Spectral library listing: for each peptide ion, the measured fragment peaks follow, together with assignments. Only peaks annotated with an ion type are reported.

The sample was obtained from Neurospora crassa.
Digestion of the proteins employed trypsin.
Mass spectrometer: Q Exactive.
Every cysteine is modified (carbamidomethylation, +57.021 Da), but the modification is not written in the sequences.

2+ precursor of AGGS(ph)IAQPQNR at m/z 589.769
112.088 | 15 <immonium R-NH3>
129.066 | 13 <b2>
157.109 | 6 <y1-H2O>
158.093 | 14 <a3>
175.119 | 54 <y1>
255.110 | 29 <b4-H3PO4>
297.158 | 5 <int AQP>
368.193 | 19 <b5-H3PO4>
439.233 | 12 <b6-H3PO4>
497.250 | 17 <y4-NH3>
514.274 | 100 <y4>
625.301 | 12 <y5-NH3>
642.335 | 20 <y5>
696.341 | 12 <y6-NH3>
713.371 | 68 <y6>
Confidence: firm

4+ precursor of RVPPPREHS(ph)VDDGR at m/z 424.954
102.055 | 10 <immonium E>
110.072 | 100 <immonium H>
112.087 | 14 <immonium R-NH3>
120.081 | 22 <b2-NH3++>
157.109 | 8 <y1-H2O>
158.093 | 14 <y1-NH3>
169.134 | 12 <int VP-CO>
175.119 | 42 <y1>
177.118 | 10 <b3++>
197.129 | 8 <int VP>
215.114 | 6 <y2-NH3>
228.182 | 14 <a2>
232.141 | 79 <y2>
256.177 | 70 <b2>
323.850 | 5 <b8+++>
347.164 | 27 <y3>
352.222 | 9 <b6++>
353.230 | 6 <b3>
400.460 | 19 <prec-H3PO4++++>
400.710 | 16 <prec-H3PO4++++ iso1>
416.743 | 11 <b7++>
462.194 | 32 <y4>
485.273 | 13 <b8++>
519.785 | 15 <b9-H3PO4++>
561.269 | 5 <y5>
575.276 | 11 <y10-H3PO4++>
Confidence: firm